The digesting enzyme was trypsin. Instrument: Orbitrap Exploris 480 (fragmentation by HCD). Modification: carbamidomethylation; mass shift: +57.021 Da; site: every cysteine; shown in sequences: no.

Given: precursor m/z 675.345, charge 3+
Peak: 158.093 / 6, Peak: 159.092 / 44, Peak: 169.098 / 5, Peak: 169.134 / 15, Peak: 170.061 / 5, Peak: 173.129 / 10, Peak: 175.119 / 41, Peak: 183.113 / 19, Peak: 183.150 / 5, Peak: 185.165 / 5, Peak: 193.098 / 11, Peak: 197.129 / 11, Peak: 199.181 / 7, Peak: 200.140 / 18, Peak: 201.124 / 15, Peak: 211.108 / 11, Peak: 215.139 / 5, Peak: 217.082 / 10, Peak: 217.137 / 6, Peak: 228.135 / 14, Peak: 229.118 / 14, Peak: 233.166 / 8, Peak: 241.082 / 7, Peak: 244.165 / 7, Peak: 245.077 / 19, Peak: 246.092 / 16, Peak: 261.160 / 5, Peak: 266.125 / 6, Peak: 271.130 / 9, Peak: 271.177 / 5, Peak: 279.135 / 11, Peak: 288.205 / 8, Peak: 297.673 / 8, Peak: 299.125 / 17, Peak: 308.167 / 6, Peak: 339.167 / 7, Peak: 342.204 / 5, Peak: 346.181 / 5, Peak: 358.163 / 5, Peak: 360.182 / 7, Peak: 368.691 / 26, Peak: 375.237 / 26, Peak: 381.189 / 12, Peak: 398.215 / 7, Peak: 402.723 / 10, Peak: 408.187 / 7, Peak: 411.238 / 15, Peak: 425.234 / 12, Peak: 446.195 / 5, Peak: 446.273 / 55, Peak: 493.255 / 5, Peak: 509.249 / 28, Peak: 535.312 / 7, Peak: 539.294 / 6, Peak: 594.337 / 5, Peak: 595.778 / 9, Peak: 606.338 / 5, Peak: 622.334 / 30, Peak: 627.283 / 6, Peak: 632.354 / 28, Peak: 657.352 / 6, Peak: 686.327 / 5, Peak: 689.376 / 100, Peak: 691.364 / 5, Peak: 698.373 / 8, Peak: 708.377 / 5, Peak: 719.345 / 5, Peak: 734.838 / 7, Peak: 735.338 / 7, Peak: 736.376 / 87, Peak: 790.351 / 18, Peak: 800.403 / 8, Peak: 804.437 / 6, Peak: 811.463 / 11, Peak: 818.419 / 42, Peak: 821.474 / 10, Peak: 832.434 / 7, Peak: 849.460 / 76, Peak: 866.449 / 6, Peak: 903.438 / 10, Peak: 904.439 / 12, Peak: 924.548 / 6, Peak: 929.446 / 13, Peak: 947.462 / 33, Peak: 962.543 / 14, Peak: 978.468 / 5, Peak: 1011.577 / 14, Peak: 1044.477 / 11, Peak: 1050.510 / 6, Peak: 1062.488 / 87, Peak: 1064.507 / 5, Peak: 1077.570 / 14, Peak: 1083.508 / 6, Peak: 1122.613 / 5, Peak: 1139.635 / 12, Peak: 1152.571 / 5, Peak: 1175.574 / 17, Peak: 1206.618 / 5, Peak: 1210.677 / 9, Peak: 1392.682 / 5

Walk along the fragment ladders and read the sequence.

The neutral mass calculated from the precursor m/z 675.345 and charge 3+ is 2023.013 Da.

y series from the C-terminal end, starting value H2O + H+ (19.018):
y1 175.119: +156.101 = R
y2 288.205: +113.086 = L/I
y3 375.237: +87.032 = S
y4 446.273: +71.036 = A
y5 632.354: +186.081 = W
y6 689.376: +57.022 = G
y7 818.419: +129.043 = E
y8 947.462: +129.043 = E
y9 1062.488: +115.026 = D
y10 1175.574: +113.086 = L/I
Last y -> MH+ (whole peptide): 848.45 = a stretch that the mass alone does not identify

b ladder (N-terminus first), start = proton (1.007):
b? 381.189: +380.182 = a stretch that the mass alone does not identify
b? 509.249: +128.060 = Q
b? 622.334: +113.085 = L/I
b? 736.376: +114.042 = N
b? 849.460: +113.084 = L/I
b? 962.543: +113.083 = L/I
b? 1077.570: +115.027 = D
b? 1206.618: +129.048 = E
b? 1392.682: +186.064 = a gap that may be W, or A + D, or E + G (this step gives no order)

The steps fix [380.182 Da]QLNLLDEEGWASLR, where a mass stands for residues that they leave open. Mass does not tell L from I, so L stands for either.

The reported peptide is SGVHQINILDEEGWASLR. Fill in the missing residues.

380.182 Da is SGVH, whose residues add up to 380.181.
Total: 2023.012 Da calculated, 2023.013 Da from the precursor.

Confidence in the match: secure, 99%
Peak annotations: 175.12 (y1 +R), 288.21 (y2 +L), 375.24 (y3 +S), 446.27 (y4 +A), 632.35 (y5 +W), 689.38 (y6 +G), 818.42 (y7 +E), 947.46 (y8 +E), 1062.49 (y9 +D), 1175.57 (y10 +L), 381.19 (b4), 509.25 (b5 +Q), 622.33 (b6 +I), 736.38 (b7 +N), 368.69 (b7++), 849.46 (b8 +I), 425.23 (b8++), 962.54 (b9 +L), 1077.57 (b10 +D), 539.29 (b10++), 1206.62 (b11 +E), 1392.68 (b13 +EG), 158.09 (y1-NH3), 271.18 (y2-NH3), 308.17 (y5-NH3++), 800.40 (y7-H2O), 929.45 (y8-H2O), 1044.48 (y9-H2O), 719.35 (b7-NH3), 360.18 (b7-NH3++), 832.43 (b8-NH3), 594.34 (a6), 708.38 (a7), 173.13 (int(SL-CO)), 183.11 (int(SL-H2O)), 200.14 (int(IN-CO)), 201.12 (int(SL)), 217.08 (int(DE-CO)), 228.14 (int(IN)), 229.12 (int(LD)), 245.08 (int(DE)), 266.13 (int(HQ)), 342.20 (int(ILD)), 358.16 (int(LDE)), 493.26 (int(HQIN)), 159.09 (immonium W)